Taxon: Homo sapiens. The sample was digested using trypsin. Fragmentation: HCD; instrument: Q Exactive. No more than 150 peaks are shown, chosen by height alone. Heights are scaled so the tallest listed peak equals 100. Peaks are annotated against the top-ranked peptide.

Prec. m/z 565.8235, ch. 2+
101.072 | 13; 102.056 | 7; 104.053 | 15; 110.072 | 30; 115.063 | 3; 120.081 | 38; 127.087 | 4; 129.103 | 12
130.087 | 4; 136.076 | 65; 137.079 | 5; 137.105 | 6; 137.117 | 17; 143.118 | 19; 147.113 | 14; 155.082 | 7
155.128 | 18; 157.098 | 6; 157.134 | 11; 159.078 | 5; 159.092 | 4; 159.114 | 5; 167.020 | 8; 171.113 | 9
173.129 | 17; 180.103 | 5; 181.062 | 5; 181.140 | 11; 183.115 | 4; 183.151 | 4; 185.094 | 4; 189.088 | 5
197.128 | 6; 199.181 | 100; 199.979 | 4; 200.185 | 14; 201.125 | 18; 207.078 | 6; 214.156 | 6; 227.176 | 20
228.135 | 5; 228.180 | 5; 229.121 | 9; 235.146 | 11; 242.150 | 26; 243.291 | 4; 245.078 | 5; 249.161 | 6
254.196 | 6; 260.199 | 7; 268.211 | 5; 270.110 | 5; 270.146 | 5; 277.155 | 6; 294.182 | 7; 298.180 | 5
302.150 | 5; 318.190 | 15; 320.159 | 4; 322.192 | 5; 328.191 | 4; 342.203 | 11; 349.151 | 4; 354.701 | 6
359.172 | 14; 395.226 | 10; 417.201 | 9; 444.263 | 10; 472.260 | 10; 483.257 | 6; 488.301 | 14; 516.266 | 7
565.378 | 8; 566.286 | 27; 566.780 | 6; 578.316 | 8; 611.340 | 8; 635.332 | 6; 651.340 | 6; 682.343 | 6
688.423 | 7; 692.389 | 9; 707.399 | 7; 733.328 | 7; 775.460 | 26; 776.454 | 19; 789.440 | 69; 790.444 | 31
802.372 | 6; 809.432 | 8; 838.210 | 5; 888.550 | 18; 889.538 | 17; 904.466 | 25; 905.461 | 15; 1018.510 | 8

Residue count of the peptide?
Peptide length = 10 residues.

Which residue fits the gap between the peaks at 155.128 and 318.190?
With a residue mass of 163.063, tyrosine (Y) matches the gap of 163.062.

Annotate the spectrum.
155.128: y1; 318.190: y2; 488.301: y4; 692.389: y6; 789.440: y7; 395.226: y7++; 904.466: y8; 227.176: b2; 342.203: b3; 137.117: y1-H2O; 199.181: a2; 270.110: internal DPG; 302.150: internal PGF; 359.172: internal PGFG; 472.260: internal PGFGI; 120.081: Imm-F; 136.076: Imm-Y; 137.079: Imm-Y 13C; 200.185: a2 13C; 228.180: b2 13C; 790.444: y7 13C

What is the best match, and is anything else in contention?
LIDPGFGIYK(+8), near certain